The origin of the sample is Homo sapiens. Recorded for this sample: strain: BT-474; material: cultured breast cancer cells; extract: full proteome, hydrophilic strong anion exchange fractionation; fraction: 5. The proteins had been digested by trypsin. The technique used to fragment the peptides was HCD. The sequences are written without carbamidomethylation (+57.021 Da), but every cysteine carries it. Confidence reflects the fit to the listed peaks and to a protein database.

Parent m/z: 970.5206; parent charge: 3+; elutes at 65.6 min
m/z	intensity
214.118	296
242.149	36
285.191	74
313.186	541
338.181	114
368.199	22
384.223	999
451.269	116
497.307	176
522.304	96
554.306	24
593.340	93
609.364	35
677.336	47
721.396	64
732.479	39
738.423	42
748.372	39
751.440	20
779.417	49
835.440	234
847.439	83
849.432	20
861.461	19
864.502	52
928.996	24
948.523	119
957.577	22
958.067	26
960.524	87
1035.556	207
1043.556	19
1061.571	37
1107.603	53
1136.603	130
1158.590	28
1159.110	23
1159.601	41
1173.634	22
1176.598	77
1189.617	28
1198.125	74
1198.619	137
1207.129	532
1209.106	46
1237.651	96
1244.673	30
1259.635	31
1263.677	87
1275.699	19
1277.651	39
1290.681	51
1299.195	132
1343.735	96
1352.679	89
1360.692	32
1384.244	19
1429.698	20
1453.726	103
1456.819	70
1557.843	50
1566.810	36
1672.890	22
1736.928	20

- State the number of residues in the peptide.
  The peptide has 27 residues.

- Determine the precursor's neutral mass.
  A neutral mass of 2908.540 Da follows from (m/z − 1.00728) × 3.

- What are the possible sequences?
  (+43.01)-VAVAIPNRPPDAVLTDTTSLNQAALYR (prob. 0.99)

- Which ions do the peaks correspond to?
  384.22: b4 | 313.19: b3 | 1207.13: y22²⁺ | 214.12: b2 | 835.44: y7 | 1035.56: y9 | 497.31: b5 | 1198.62: y22-NH3²⁺ | 1299.20: y24²⁺ | 1136.60: y10 | 948.52: y8 | 451.27: y3 | 338.18: y2 | 1453.73: y13 | 1237.65: y11 | 522.30: y4 | 1343.74: b13 | 593.34: y5 | 1352.68: y12 | 1263.68: y23²⁺ | 1198.13: y22-H2O²⁺ | 285.19: a3 | 1456.82: b14 | 721.40: y6 | 864.50: b8 | 1290.68: y24-NH3²⁺ | 677.34: int PNRPPD | 242.15: int AVA | 1566.81: y14 | 1244.67: b12 | 1158.59: y21²⁺ | 929.00: b18-H2O²⁺ | 1159.11: b22²⁺ | 1173.63: b11 | 1672.89: b16 | 1736.93: y16 | 1384.24: y26²⁺

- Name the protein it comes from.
  Peroxisomal multifunctional enzyme type 2 (HSD17B4, P51659), residues 480 to 506.